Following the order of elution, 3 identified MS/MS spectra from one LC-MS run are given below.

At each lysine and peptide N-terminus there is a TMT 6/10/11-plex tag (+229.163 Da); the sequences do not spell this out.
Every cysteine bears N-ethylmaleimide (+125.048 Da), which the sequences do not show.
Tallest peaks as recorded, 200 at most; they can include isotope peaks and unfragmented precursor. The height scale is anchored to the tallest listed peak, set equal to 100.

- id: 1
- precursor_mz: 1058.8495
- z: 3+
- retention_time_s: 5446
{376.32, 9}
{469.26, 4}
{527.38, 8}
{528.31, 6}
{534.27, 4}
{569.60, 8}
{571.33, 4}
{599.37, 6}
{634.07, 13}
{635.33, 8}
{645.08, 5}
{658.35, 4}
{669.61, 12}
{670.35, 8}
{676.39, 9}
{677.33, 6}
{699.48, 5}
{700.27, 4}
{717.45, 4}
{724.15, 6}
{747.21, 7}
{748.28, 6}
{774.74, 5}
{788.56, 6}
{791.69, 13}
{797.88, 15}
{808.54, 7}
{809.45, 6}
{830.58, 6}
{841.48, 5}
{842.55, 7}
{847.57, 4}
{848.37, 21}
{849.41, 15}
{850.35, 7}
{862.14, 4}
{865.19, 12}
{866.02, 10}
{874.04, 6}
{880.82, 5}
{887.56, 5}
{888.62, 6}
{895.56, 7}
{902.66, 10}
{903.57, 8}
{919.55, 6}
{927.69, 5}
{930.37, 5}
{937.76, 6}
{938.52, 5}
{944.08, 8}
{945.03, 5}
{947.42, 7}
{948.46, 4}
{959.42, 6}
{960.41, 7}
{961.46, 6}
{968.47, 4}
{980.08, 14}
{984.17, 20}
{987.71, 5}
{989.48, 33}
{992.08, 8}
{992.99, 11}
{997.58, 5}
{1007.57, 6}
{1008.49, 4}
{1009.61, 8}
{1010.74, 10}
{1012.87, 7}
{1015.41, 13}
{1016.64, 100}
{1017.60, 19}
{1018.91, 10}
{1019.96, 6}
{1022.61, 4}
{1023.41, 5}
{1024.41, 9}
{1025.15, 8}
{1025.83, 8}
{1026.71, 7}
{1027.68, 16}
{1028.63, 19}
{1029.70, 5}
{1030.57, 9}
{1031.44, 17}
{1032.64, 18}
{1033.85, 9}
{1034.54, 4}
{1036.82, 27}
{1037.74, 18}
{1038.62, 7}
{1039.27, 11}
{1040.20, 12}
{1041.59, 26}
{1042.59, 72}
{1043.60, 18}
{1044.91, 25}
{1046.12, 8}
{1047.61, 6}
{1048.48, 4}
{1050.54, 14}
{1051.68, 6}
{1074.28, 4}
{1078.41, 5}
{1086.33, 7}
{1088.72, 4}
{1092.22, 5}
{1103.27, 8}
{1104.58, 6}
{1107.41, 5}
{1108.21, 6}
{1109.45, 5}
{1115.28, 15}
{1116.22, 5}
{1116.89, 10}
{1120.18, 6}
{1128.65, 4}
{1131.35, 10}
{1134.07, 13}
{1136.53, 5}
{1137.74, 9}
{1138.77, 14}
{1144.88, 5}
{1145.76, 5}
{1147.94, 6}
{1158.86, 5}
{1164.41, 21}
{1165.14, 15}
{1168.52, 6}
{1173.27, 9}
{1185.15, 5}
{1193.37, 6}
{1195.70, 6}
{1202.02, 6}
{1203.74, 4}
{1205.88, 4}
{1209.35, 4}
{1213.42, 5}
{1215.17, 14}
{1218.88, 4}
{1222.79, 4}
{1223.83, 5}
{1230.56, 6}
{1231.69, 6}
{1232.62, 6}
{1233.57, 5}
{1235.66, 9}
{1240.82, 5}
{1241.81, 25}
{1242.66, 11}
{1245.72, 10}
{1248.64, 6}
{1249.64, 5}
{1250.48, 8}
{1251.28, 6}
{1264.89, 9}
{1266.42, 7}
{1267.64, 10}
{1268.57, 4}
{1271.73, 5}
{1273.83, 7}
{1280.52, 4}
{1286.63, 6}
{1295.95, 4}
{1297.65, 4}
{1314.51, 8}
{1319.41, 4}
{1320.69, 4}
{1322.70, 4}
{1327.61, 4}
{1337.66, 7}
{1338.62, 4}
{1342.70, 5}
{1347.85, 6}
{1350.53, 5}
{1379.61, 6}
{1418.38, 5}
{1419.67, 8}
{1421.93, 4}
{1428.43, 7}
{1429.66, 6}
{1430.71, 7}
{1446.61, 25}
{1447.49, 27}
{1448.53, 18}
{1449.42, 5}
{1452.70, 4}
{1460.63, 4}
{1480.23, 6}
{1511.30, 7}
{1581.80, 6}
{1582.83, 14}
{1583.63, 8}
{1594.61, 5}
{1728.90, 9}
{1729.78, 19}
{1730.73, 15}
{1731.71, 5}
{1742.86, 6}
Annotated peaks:
676.39: y5
848.37: y7 +TA
947.42: y8 +V
1446.61: y13
527.38: b3 +VVV
808.54: b6 +PAI
1137.74: b9 +EEA
1337.66: b11 +EA
1452.70: b12 +D
1581.80: b13 +E
791.69: b13++
1728.90: b14 +F
865.19: b14++
1164.41: b20++
1314.51: b23++ +TAQ
948.46: y8 iso1
1338.62: b11 iso1
1447.49: y13 iso1
Peptide matches:
  VVVPAIEEAEADEFPTDGEVTAQEEDR (0.90)
Modifications: only the fixed ones
Precursor mass error: +5.5 ppm
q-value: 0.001
Observed mass: 3173.527 Da

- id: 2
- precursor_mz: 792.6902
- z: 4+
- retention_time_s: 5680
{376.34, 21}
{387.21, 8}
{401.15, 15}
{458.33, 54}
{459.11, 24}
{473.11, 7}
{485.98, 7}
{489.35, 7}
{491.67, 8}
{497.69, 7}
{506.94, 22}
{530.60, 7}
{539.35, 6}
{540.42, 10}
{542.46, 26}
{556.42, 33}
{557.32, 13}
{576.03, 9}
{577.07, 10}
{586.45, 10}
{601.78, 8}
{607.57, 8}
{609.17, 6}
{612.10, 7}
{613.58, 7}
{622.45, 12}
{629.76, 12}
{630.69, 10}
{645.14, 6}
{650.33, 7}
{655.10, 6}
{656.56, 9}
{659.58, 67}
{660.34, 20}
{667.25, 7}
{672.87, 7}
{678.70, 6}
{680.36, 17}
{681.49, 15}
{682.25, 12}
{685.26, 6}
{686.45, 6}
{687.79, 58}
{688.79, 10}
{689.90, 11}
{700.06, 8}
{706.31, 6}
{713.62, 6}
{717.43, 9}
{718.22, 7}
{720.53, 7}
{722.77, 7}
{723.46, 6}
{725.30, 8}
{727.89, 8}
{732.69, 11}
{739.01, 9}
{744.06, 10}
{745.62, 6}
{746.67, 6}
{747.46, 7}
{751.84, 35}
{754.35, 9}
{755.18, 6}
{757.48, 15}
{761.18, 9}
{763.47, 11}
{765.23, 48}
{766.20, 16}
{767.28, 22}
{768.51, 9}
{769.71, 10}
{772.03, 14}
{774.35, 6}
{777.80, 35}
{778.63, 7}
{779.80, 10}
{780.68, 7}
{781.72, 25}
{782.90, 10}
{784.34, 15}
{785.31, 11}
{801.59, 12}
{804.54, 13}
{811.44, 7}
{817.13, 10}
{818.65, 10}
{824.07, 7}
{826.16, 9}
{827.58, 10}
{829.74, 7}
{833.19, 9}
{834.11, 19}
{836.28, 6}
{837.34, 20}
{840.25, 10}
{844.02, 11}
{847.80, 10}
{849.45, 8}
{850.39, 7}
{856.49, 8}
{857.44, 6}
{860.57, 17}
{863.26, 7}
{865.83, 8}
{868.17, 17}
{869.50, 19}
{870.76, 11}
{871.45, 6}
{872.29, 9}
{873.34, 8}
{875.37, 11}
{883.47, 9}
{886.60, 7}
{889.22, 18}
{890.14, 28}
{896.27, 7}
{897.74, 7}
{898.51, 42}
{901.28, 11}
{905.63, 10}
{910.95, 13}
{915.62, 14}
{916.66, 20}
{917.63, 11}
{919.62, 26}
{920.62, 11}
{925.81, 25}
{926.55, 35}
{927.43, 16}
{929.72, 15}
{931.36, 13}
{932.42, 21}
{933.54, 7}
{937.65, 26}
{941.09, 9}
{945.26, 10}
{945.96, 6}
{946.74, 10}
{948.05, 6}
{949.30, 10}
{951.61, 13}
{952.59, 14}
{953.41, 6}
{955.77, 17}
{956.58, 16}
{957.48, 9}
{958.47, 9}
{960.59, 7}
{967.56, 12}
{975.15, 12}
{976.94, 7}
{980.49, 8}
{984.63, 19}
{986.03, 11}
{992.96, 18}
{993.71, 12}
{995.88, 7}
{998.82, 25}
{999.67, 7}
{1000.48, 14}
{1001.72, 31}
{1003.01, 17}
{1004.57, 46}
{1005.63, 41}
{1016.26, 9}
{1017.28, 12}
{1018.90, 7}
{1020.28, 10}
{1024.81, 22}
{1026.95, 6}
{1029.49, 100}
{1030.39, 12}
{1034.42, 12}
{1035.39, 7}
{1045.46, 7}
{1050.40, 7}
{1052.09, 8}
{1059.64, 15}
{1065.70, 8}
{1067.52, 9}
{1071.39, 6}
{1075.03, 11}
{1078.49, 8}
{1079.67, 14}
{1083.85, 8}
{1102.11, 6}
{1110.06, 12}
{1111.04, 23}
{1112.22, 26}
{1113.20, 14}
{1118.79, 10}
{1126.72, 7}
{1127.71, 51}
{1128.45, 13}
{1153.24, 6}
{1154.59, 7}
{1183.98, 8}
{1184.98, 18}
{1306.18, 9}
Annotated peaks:
687.79: y5
1083.85: y9
659.58: y11++ +FS
955.77: y16++
1029.49: y17++ +F
751.84: b9++
1306.18: b19++
Peptide matches:
  KTLNPVFDQSFDFSVSLPEVQRR (0.99)
Modifications: only the fixed ones
Precursor mass error: +4.3 ppm
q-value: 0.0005
Observed mass: 3166.732 Da

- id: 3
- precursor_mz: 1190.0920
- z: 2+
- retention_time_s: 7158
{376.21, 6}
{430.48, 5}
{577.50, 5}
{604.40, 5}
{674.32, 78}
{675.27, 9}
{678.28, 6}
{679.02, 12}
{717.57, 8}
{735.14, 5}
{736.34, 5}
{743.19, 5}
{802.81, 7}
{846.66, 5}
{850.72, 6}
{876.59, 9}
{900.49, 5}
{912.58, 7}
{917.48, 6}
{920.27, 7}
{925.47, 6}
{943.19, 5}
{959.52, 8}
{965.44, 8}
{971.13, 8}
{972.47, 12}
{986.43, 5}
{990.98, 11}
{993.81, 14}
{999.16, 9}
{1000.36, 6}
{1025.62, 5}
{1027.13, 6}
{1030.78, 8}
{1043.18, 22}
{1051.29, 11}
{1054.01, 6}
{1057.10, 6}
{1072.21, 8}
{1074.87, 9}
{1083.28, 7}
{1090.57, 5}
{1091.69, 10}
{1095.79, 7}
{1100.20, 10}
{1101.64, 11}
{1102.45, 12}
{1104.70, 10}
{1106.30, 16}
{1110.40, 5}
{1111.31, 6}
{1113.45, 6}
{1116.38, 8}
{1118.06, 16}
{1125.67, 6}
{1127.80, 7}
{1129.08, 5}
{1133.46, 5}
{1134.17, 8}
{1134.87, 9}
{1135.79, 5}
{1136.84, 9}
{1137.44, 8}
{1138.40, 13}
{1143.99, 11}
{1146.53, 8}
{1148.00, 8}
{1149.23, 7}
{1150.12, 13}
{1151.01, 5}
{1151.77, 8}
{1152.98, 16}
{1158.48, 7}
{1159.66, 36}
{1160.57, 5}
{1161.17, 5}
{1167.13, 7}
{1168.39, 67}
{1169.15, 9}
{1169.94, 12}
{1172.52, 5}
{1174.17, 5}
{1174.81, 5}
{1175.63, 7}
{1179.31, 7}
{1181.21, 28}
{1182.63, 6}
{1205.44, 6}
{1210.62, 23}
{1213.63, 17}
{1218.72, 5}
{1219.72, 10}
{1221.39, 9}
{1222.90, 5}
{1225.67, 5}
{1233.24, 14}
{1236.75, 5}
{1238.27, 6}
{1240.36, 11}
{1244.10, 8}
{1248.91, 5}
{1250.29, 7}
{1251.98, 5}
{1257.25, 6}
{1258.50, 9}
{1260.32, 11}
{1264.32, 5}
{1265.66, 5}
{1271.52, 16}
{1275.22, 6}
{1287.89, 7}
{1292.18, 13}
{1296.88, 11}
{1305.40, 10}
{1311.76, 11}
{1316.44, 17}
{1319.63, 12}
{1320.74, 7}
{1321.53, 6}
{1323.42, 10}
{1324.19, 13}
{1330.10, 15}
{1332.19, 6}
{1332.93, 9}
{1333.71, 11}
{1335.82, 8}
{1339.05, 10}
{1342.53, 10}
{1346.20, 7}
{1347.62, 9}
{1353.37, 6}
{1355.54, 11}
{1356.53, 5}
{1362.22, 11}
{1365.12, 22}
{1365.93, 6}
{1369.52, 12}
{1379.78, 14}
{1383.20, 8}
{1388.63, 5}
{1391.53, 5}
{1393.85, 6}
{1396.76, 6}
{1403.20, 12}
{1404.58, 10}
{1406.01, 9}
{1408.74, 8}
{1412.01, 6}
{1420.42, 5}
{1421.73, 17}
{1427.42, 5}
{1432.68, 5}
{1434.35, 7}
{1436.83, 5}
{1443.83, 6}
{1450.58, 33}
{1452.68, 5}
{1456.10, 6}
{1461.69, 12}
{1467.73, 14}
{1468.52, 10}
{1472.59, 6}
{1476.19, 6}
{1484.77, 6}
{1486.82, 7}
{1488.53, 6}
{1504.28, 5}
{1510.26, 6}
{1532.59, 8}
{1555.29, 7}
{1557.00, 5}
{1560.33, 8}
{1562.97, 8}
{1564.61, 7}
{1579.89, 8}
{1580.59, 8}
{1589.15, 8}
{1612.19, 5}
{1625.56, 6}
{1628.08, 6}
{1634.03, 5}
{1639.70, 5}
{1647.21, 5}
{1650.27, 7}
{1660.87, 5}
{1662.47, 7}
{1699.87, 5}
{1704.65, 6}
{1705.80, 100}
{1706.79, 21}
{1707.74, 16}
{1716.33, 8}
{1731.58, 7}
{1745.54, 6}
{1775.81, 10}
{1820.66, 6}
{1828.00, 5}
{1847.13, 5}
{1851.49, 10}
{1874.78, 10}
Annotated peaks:
376.21: y1 +K
604.40: y3 +VE
717.57: y4 +L
846.66: y5 +E
1421.73: y9
1705.80: y12 +GVQ
674.32: b3 +TCD
1404.58: b9
1775.81: b12 +EEL
1874.78: b13 +V
1175.63: y8-H2O
1168.39: b7-H2O
1181.21: p-H2O++
675.27: b3 iso1
1706.79: y12 iso1
Peptide matches:
  TCDGVQCAFEELVEK (0.85)
Modifications: only the fixed ones
Precursor mass error: +6.5 ppm
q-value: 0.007
Observed mass: 2378.169 Da

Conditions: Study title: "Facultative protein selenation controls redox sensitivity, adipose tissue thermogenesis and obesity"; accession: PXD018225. Material from Mus musculus was analysed. Proteolysis: trypsin. The spectra come from LTQ Orbitrap Velos, and fragmentation was by CID. Fragments were measured at unit resolution, so match them within 0.5 m/z.